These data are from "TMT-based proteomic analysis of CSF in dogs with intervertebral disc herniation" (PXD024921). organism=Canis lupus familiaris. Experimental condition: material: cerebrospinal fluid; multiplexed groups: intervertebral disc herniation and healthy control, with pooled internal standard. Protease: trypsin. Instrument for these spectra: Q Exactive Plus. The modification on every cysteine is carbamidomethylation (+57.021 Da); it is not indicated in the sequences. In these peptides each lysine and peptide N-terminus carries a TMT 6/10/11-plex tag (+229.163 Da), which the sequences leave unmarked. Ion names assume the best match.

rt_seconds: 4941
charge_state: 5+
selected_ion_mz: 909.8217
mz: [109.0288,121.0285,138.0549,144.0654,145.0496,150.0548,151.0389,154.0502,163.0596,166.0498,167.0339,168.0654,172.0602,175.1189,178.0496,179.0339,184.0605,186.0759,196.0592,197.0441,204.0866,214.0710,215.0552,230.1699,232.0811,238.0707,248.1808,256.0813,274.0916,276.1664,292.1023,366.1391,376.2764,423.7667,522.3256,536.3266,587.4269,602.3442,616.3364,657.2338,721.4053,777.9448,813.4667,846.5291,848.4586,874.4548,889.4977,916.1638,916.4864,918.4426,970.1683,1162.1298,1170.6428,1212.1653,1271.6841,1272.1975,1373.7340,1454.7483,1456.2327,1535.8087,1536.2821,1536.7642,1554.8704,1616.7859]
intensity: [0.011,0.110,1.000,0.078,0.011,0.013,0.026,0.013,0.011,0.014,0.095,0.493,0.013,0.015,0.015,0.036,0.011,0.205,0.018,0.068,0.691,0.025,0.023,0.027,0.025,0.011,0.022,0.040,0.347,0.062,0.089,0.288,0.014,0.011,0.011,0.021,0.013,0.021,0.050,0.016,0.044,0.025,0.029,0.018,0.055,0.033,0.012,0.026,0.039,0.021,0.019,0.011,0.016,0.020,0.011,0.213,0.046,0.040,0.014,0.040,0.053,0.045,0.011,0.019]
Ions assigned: 175.1189 y1, 276.1664 y2, 587.4269 b1, 846.5291 b3, 423.7667 b3++, 536.3266 b5++, 616.3364 b6++, 721.4053 b8++, 777.9448 b9++, 813.4667 b10++, 138.0549 HexNAc fragment oxonium, 144.0654 HexNAc fragment oxonium, 168.0654 HexNAc-2H2O oxonium, 186.0759 HexNAc-H2O oxonium, 204.0866 HexNAc oxonium, 274.0916 NeuAc-H2O oxonium, 292.1023 NeuAc oxonium, 366.1391 HexHexNAc oxonium, 657.2338 HexHexNAcNeuAc oxonium, 848.4586 Y1+++, 970.1683 Y3+++, 1170.6428 Y0++, 1272.1975 Y1++, 1373.7340 Y2++, 1454.7483 Y3++, 230.1699 intact tag
Proposed peptides:
1. KVCPQCPLLAPLN[Glycan:HexNAc4Hex5NeuAc2]DTR (prob. 90%)
Calculated monoisotopic mass: 4544.0584 Da
Precursor error: +3.0 ppm
Explained intensity: 79%
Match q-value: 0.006
From protein: Alpha-2-HS-glycoprotein (AHSG, A0A8C0P2U0)
Location: 144-159
Species: Canis lupus
Order not fixed by the main ion series: V2-C3, P4-Q5, P7-L8, P11-D14